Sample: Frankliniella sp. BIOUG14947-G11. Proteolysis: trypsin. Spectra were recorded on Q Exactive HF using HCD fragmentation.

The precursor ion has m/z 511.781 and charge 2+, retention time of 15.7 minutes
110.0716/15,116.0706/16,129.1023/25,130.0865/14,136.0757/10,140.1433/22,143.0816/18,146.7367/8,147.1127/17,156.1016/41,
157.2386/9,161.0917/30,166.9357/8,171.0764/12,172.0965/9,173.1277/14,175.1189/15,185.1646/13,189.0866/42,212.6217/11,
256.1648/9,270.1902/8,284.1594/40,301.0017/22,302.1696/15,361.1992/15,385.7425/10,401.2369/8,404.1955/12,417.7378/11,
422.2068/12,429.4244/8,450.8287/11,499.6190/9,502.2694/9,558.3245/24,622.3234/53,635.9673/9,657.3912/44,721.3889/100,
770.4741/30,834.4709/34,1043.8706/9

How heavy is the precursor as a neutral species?
Subtract 1.00728 from the m/z and multiply the result by 2: 1021.547 Da.

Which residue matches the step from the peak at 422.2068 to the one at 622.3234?
It works out to 200.1166, which fits lysine (K) with lactylation (residue mass 200.1161).

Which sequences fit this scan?
STIVK[+72.0211]QM[+15.9949]K (fairly confident)

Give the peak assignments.
m/z 129.10: y1-H2O
m/z 130.09: y1-NH3
m/z 147.11: y1
m/z 161.09: a2
m/z 171.08: b2-H2O
m/z 189.09: b2
m/z 284.16: b3-H2O
m/z 302.17: b3
m/z 361.20: y5 2+
m/z 385.74: y6-CH4SO 2+
m/z 401.24: b4
m/z 404.20: y3-H2O
m/z 417.74: y6 2+
m/z 422.21: y3
m/z 558.32: y4-CH4SO
m/z 622.32: y4
m/z 657.39: y5-CH4SO
m/z 721.39: y5
m/z 770.47: y6-CH4SO
m/z 834.47: y6

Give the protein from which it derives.
Guanine nucleotide-binding protein G(I) subunit alpha (LOC113214323, A0A6J1T9B1, Frankliniella occidentalis), residues 48 to 55; the same sequence is also encoded elsewhere (other genes: 2).

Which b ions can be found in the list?
b2, b3 and b4.